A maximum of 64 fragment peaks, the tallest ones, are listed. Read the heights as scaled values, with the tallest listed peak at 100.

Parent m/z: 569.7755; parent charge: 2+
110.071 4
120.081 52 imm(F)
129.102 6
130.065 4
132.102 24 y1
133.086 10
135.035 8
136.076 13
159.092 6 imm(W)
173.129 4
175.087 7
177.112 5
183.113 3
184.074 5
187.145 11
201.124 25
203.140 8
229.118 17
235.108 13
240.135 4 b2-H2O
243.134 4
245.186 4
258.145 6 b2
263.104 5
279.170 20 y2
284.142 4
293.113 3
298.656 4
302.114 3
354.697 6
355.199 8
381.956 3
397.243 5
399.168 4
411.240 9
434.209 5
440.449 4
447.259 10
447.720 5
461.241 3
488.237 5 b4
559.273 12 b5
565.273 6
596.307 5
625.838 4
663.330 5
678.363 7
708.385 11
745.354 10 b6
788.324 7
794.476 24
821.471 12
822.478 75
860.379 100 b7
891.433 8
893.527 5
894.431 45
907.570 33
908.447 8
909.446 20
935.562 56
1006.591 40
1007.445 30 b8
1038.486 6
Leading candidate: KETEAWDFL 0.99
Mass error: +1.9 ppm; Intensity explained: 31%; Backbone bonds with an ion: 6 of 8; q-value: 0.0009; Protein: Non-structural maintenance of chromosomes element 3 homolog (NSMCE3, Q96MG7); Position in protein: 194-202; Observed mass: 1137.536 Da

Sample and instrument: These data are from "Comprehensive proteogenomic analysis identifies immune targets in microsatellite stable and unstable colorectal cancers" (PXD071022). Sample origin: Homo sapiens. Recorded for this sample: material: primary tumor tissue (colon); clinical group: colorectal adenocarcinoma; extract: HLA class I peptides (W6/32 immunoprecipitation). The experiment did not involve protease digestion of the sample. Data acquired on Orbitrap Ascend.